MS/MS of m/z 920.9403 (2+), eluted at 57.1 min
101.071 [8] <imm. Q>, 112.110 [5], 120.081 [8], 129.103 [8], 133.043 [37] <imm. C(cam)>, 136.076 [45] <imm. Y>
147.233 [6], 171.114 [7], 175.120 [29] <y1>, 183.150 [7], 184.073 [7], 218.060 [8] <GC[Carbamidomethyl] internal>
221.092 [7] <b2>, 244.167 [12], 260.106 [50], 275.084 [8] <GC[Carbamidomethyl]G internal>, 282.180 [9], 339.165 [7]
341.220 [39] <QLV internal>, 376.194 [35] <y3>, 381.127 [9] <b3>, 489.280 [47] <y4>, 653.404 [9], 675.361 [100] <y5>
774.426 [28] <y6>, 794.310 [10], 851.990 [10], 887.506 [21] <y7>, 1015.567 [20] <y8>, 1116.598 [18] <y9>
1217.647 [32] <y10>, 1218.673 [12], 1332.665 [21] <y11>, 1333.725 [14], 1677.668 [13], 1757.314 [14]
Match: YGC[Carbamidomethyl]GADTTQLVWINSR - 0.99
Modified residues: carbamidomethylation on C3 | Precursor mass error: +4.7 ppm | Protein: Extracellular solute-binding protein (HMPREF9195_01649, A0AA87TEN7) | Residues the ladder does not order: Y1-G2, G4-A5, N14-S15

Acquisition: The sample: organism: Treponema sp. T19; material: cell pellet. For digestion, trypsin was used. Instrument: Q Exactive.